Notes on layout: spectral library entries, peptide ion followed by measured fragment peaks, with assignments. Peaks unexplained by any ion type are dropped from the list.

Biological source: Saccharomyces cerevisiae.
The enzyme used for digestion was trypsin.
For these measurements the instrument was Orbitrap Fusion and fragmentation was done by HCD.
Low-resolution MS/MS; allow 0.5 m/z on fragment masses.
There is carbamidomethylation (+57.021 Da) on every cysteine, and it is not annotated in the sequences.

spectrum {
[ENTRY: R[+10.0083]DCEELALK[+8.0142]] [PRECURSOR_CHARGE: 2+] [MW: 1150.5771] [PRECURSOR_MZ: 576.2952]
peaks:
884.4(100) [b7],
155.1(84) [y1],
137.1(83) [y1-18],
567.4(79) [precursor-18^2],
997.5(54) [b8],
885.3(47) [b7 isotope],
700.3(46) [b5],
268.1(43) [y2],
998.5(32) [b8 isotope],
813.3(30) [b6],
339.2(19) [y3],
452.3(14) [y4],
282.0(13) [b2],
701.3(13) [b5 isotope],
571.2(10) [b4],
866.4(8) [b7-18]
}
Estimated probability: 0.99